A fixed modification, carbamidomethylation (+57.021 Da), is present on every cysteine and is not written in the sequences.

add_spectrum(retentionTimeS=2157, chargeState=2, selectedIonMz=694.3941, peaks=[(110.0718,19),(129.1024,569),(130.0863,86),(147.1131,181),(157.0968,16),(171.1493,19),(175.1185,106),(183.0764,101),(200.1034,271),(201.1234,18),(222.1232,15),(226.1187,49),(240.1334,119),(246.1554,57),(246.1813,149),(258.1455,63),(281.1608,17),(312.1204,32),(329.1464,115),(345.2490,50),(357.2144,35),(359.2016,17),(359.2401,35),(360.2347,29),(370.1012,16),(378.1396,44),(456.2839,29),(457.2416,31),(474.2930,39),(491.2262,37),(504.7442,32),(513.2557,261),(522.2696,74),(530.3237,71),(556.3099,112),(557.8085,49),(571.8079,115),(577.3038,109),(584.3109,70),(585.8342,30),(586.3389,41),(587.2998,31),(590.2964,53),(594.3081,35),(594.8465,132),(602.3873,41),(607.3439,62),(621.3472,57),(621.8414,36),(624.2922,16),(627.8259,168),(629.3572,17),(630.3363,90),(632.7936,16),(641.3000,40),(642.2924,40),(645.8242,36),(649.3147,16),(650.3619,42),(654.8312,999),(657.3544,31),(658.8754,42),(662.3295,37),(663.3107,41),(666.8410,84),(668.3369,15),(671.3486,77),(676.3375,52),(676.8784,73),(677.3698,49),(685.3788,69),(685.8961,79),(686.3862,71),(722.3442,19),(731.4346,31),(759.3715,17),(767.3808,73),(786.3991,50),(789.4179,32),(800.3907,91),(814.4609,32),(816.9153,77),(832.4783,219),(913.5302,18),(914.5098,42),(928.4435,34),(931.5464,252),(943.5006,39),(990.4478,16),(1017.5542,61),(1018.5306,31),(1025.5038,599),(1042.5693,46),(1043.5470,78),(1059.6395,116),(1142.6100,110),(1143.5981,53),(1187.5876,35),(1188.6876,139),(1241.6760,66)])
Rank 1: AQEKVTEKEVVK, confident, 99%
Modified residues: none; Observed mass: 1386.774 Da
Fragment assignments: 129.10 y1-H2O, 200.10 b2, 931.55 y8, 832.48 y7, 147.11 y1, 246.18 y2, 1188.69 y10, 594.85 y10(2+), 1059.64 y9, 571.81 b10(2+), 329.15 b3, 556.31 b5, 1142.61 b10, 183.08 b2-NH3, 130.09 y1-NH3, 1043.55 b9, 522.27 b9(2+), 530.32 y9(2+), 1241.68 b11, 621.35 b11(2+), 345.25 y3, 786.40 b7, 650.36 y11-NH3(2+), 658.88 y11(2+), 586.34 y10-NH3(2+), 602.39 y5, 474.29 y4, 357.21 y6-H2O(2+), 312.12 b3-NH3, 814.46 y7-H2O, 457.24 b4, 657.35 b6, 731.43 y6, 585.83 y10-H2O(2+), 456.28 y4-H2O, 913.53 y8-H2O

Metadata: This sample is of Homo sapiens origin. Sample conditions: strain: HCC1937; material: cells; extract: HLA class I bound peptides (immunoprecipitation); method: Q Exactive. Ion dissociation was performed by HCD.